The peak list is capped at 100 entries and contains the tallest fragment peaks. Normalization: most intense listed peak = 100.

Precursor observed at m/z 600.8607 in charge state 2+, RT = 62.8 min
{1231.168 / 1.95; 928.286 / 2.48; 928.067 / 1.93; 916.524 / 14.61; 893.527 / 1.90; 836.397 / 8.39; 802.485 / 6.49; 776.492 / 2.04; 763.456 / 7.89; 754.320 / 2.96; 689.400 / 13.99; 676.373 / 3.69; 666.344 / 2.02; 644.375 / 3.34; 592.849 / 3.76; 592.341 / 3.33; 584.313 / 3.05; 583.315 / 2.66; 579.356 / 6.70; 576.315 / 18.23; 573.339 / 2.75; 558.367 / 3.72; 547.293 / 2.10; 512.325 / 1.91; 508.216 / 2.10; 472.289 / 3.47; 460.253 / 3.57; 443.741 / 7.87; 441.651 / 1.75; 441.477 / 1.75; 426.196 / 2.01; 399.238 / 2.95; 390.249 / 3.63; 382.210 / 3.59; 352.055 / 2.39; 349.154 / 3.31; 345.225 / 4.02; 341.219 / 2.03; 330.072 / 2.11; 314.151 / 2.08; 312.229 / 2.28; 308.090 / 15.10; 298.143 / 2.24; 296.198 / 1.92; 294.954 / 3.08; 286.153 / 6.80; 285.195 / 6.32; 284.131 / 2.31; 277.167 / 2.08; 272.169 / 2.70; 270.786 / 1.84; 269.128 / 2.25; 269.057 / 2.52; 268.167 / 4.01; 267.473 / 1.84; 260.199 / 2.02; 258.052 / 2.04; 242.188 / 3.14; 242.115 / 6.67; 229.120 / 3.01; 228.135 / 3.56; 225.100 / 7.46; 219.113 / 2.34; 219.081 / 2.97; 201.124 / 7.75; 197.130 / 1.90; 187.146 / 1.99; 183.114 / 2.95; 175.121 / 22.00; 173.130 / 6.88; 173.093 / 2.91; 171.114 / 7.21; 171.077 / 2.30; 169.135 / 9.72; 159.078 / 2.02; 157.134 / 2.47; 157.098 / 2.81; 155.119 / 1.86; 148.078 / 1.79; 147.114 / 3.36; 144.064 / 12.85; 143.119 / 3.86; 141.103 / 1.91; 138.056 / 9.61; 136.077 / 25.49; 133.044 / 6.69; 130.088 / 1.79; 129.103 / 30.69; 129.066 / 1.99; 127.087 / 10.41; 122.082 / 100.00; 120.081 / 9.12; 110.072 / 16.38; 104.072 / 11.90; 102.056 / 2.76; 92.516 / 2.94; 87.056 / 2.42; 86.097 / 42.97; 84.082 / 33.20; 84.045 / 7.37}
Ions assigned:
- 175.121: y_1
- 390.249: y_3
- 576.315: y_5
- 689.400: y_6
- 802.485: y_7
- 916.524: y_8
- 157.098: b_1
- 285.195: b_2
- 399.238: b_3
- 512.325: b_4
- 268.167: b_2-NH3
- 382.210: b_3-NH3
- 129.103: a_1
- 341.219: internal-NLL
- 84.045: Imm-E-H2O
- 84.082: Imm-K-NH3
- 86.097: Imm-L/I
- 87.056: Imm-N
- 102.056: Imm-E
Candidates, best first:
#1 [Carbamyl]-LKNLLGESKR [75%]
#2 LK[Carbamyl]NLLGESKR [15%]
The fragments leave the site open.

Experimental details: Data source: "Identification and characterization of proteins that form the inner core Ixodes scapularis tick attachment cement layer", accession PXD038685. Species in the dataset: Ixodes scapularis and Oryctolagus cuniculus. The digesting enzyme was trypsin. The experiment used Q Exactive HF as its mass spectrometer.